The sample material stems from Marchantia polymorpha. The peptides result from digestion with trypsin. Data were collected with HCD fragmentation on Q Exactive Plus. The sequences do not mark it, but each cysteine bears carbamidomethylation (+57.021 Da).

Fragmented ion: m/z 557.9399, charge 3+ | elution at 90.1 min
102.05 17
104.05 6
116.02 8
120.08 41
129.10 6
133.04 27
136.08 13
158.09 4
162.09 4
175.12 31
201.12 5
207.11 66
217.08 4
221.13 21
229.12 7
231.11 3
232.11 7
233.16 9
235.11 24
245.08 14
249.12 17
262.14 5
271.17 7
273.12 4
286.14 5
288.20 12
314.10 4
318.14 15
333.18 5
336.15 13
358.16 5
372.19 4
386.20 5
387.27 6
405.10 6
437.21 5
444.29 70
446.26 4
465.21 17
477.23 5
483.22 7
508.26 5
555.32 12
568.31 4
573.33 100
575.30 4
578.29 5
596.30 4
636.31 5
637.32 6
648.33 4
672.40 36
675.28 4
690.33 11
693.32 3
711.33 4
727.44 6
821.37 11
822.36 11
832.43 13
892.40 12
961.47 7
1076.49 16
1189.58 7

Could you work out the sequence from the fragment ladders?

The uncharged mass of the precursor at m/z 557.9399 (3+) is 1670.798 Da.

Take water plus a proton (19.018) as the start and read the y series from the C-terminus:
y1 175.12: +156.10 = R
y2 288.20: +113.08 = L/I
y3 387.27: +99.07 = V
y4 444.29: +57.02 = G
y5 573.33: +129.04 = E
y6 672.40: +99.07 = V
y7 832.43: +160.03 = C(+57.02)
y8 961.47: +129.04 = E
y9 1076.49: +115.02 = D
y10 1189.58: +113.09 = L/I
From the last y ion to the whole peptide (MH+): 482.23 = an unread stretch

b ions, from the N-terminus, starting at a proton (1.007):
b2 235.11: +234.10 = possibly A + Y, or F + S, or H + P
b3 336.15: +101.04 = T
b4 483.22: +147.07 = F
b5 596.30: +113.08 = L/I
b6 711.33: +115.03 = D

What the steps support is <234.10>TFLDECVEGVLR; they leave the rest open. I and L are not distinguished.

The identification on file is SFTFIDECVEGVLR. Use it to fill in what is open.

234.10 = SF (calculated 234.100)
The peptide's calculated mass is 1670.797 Da.

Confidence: high, 99%
Explained peaks: 102.05 (Imm-E); 120.08 (Imm-F); 133.04 (Imm-C(cam)); 158.09 (y1-NH3); 175.12 (y1); 201.12 (internal ID-CO); 207.11 (a2); 217.08 (internal DE-CO); 221.13 (internal FT-CO); 229.12 (internal ID); 231.11 (internal FT-H2O); 235.11 (b2); 245.08 (internal DE); 249.12 (internal FT); 271.17 (y2-NH3); 286.14 (internal VEG); 288.20 (y2); 318.14 (b3-H2O); 336.15 (b3); 358.16 (internal IDE); 387.27 (y3); 405.10 (internal DEC); 444.29 (y4); 465.21 (b4-H2O); 477.23 (internal TFID); 483.22 (b4); 555.32 (y5-H2O); 568.31 (a5); 573.33 (y5); 578.29 (b5-H2O); 596.30 (b5); 672.40 (y6); 693.32 (b6-H2O); 711.33 (b6); 822.36 (b7-H2O); 832.43 (y7); 961.47 (y8); 1076.49 (y9); 1189.58 (y10)